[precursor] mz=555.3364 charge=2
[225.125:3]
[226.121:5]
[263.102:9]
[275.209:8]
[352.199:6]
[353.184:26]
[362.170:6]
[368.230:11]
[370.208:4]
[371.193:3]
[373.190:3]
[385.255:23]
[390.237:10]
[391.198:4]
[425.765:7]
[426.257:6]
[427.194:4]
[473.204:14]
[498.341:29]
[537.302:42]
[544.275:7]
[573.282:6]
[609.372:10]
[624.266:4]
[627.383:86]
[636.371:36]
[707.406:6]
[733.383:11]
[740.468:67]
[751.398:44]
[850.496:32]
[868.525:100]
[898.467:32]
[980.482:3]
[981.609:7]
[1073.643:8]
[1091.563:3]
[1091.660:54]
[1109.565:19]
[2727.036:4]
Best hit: QIQLEIPLR (confidence 50%); alternatively QIQIELPLR (confidence 50%)
Neutral mass: 1108.658 Da
Annotated peaks (first sequence): 385.255 y3 | 498.341 y4 | 627.383 y5 | 740.468 y6 | 868.525 y7 | 981.609 y8 | 370.208 b3 | 368.230 y3-NH3 | 609.372 y5-H2O | 425.765 y7-H2O 2+ | 426.257 y7-NH3 2+ | 225.125 b2-NH3 | 352.199 b3-H2O | 353.184 b3-NH3 | 707.406 b6-H2O | 371.193 internal QLE

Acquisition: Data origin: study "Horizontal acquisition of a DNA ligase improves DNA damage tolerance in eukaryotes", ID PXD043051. Sample source (organism): Adineta vaga. Sample details: material: whole animal soluble protein extract. Enzyme: trypsin. MS/MS acquired on timsTOF Pro.